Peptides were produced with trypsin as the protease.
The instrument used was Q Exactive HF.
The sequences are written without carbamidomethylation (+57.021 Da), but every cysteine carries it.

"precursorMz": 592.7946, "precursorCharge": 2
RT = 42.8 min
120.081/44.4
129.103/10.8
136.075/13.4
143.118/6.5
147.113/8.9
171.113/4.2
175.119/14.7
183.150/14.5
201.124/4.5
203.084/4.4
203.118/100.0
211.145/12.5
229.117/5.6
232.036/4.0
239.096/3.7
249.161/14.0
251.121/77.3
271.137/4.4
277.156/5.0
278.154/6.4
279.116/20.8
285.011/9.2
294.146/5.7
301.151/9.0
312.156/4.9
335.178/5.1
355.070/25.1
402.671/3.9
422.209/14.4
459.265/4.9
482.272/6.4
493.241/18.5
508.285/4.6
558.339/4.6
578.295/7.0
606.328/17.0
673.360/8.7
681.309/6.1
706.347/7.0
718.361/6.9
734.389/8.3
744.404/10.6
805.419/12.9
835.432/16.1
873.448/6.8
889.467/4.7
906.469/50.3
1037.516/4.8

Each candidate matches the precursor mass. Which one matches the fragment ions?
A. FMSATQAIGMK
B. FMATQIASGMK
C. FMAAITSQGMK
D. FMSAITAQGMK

The answer is B.

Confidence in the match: almost certain, 99%
What each peak is: imm F = 120.081, y(1)-H2O = 129.103, y(1) = 147.113, MA internal = 203.084, a(2) = 251.121, y(2) = 278.154, b(2) = 279.116, ATQ internal = 301.151, y(3) = 335.178, y(4) = 422.209, y(5) = 493.241, y(6) = 606.328, y(7) = 734.389, y(8) = 835.432, y(9) = 906.469, y(10) = 1037.516